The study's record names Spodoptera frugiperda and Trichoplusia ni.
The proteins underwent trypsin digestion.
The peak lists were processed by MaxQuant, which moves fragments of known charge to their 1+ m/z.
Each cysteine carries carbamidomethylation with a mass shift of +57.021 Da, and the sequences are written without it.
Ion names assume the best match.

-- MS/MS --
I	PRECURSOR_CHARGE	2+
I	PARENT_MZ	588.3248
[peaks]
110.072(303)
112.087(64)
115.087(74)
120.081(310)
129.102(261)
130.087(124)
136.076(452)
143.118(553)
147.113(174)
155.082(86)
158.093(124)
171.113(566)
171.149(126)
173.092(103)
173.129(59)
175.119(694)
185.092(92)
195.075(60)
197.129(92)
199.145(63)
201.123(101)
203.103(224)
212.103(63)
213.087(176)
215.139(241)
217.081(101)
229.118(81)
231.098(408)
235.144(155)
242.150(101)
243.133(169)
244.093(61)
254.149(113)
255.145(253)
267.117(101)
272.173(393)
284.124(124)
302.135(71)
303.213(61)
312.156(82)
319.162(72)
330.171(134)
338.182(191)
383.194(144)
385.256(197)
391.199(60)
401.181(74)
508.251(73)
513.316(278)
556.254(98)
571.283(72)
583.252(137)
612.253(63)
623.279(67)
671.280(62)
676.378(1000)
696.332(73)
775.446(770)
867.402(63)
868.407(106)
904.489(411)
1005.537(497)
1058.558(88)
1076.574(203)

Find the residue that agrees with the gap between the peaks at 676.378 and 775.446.
A gap of 99.068 fits valine (V), residue mass 99.068.

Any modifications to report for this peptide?
Negative.

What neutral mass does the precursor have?
That works out to 1174.635 Da: (m/z − 1.00728) × 2.

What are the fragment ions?
175.119: y(1), 272.173: y(2), 385.256: y(3), 513.316: y(4), 676.378: y(5), 775.446: y(6), 1005.537: y(8), 1076.574: y(9), 171.113: b(2), 158.093: y(1)-17, 255.145: y(2)-17, 1058.558: y(9)-18, 254.149: b(3)-18, 383.194: b(4)-18, 143.118: a(2), 155.082: int(AT-18), 173.092: int(AT), 201.123: int(EV-28), 203.103: int(TE-28), 213.087: int(TE-18), 229.118: int(EV), 231.098: int(TE), 242.150: int(QL), 284.124: int(ATE-18), 302.135: int(ATE), 391.199: int(VYQ), 112.087: immonium R-17, 136.076: immonium Y

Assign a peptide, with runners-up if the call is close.
VATEVYQLPR
Chance of being right: 99%
Alternatives: n/a

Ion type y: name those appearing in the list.
y1, y2, y3, y4, y5, y6, y8 and y9.

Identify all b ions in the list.
b2.

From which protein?
RAD50-interacting protein 1 (LOC118264638, A0A9R0CXW1, Spodoptera frugiperda), residues 752 to 761; it is shared, with other genes numbering 1.

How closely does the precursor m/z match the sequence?
The theoretical value, m/z 588.3246, yields a relative error of +0.4 ppm.